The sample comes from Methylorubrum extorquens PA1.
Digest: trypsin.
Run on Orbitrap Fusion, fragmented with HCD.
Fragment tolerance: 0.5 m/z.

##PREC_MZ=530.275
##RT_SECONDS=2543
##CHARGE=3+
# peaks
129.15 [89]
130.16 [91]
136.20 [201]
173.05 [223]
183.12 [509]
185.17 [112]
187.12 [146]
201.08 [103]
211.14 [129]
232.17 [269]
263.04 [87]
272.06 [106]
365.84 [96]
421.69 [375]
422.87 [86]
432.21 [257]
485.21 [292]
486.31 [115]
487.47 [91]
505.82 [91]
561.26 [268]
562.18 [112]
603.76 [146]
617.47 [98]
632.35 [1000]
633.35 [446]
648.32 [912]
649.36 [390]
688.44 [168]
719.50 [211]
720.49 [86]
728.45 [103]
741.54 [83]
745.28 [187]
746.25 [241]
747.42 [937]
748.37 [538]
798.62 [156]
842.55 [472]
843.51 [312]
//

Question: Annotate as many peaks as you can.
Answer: y2 232.17; y4 432.21; y5 561.26; y6 632.35; y7 745.28; y8 842.55; y8^2 421.69; b4 485.21; b5 648.32; b6 747.42; b9-H2O^2 505.82; b4 13C 486.31; y5 13C 562.18; y6 13C 633.35; b5 13C 649.36; b6 13C 748.37; y8 13C 843.51

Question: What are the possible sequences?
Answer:
* NRVDYVPIAEAEGR: secure, 99%

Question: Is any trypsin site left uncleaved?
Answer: 1, on the C-terminal side of R2.

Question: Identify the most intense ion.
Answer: Peak m/z 632.35 -> y6: the last 6 residues (AEAEGR), charge 1+.

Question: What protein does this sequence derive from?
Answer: Ornithine decarboxylase (TK0001_5196, A0A2N9AWR7), residues 694 to 707 (shared; other genes: 1).